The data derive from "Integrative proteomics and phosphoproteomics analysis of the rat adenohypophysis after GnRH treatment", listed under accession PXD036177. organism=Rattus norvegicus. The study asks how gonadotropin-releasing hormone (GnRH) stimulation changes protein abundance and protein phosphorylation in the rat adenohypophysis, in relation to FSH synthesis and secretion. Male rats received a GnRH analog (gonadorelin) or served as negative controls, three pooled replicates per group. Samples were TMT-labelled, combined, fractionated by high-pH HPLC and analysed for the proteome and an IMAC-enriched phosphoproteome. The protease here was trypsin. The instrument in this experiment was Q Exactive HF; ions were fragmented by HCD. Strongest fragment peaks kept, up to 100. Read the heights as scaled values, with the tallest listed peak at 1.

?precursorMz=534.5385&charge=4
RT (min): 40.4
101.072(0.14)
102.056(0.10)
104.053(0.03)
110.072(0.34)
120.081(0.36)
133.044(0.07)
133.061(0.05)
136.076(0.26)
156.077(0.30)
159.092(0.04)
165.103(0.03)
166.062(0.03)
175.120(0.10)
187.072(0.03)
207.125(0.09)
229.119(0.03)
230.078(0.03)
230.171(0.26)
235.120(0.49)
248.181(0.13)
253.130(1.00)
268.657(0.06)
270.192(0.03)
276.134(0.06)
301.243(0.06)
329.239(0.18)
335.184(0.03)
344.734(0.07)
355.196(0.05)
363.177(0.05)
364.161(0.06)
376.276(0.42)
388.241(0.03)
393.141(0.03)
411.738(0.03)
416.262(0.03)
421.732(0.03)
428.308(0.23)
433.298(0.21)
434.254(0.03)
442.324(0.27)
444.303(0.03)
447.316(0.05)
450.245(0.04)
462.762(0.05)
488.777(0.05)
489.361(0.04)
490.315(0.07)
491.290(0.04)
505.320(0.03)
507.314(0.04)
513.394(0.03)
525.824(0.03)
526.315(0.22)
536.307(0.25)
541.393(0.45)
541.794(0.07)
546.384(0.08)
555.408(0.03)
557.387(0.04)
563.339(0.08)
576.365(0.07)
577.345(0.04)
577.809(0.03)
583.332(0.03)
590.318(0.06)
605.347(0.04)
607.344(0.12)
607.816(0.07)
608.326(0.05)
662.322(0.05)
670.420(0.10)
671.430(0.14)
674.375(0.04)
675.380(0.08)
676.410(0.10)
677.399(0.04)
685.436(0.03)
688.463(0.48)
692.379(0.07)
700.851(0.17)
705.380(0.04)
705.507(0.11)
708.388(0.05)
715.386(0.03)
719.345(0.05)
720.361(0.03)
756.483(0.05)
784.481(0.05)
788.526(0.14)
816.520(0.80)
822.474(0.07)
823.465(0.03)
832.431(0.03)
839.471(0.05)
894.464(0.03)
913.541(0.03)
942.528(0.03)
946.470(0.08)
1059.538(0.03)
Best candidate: [TMT6plex]-VLPMNTGVEAGETAC[Carbamidomethyl]K[TMT6plex] 90%
PTMs: a TMT 6/10/11-plex tag on the N-terminus, carbamidomethylation on C15 and a TMT 6/10/11-plex tag on K16; Formula: C85[13C]8H157N21[15N]2O29S2; Explained intensity: 19%; Bond coverage: 9 of 15; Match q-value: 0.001; Order not shown by the fragments: P3-M4, N5-G7, V8-A10, G11-E12
Fragment ions:
376.276: y1
536.307: y2
268.657: y2++
607.344: y3
708.388: y4
894.464: y6
329.239: b1
442.324: b2
670.420: b4
942.528: b7
590.318: y3-NH3
301.243: a1
102.056: immonium E
104.053: immonium M
133.044: immonium C(cam)
230.171: intact tag